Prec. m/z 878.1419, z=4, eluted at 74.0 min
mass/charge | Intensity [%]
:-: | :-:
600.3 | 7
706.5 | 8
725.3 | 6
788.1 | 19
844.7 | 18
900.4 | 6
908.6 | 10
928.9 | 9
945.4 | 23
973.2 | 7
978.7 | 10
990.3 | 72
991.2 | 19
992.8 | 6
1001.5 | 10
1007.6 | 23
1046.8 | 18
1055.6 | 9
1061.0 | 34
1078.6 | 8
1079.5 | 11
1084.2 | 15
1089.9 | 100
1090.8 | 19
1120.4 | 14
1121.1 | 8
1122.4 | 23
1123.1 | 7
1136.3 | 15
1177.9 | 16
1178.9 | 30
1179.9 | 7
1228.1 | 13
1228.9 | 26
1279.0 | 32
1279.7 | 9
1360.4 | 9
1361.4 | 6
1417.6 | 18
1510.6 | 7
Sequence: NESC(cam)SVNYTTDFIYQLYSEEGKGVFDC(cam)RK
Confidence: very high, 99%
Explained intensity: 55%; Backbone bonds with an ion: 15 of 28; Precursor neutral mass: 3508.538 Da; Residues whose order the peaks leave open: N1-E2, S3-C4, S5-V6, S18-V24, F25-K29
Ions assigned: {"y5": 725.3, "y12^2": 706.5, "y13^2": 788.1, "y14^2": 844.7, "y15^2": 908.6, "y16^2": 990.3, "y17^2": 1046.8, "y18^2": 1120.4, "y19^2": 1177.9, "y20^2": 1228.1, "y21^2": 1279.0, "y22^2": 1360.4, "y23^2": 1417.6, "y23^3": 945.4, "y25^2": 1510.6, "y27^3": 1089.9, "b9": 1055.6}

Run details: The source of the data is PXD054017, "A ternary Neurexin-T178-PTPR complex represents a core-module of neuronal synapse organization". The study's record names Mus musculus and Rattus norvegicus. Sample conditions: material: brain membrane fraction; treatment: affinity purification with anti-RTN4R; method: Orbitrap Elite, CID top10. Protein digestion was performed with trypsin. The fragment scans are low resolution (about ±0.5 m/z).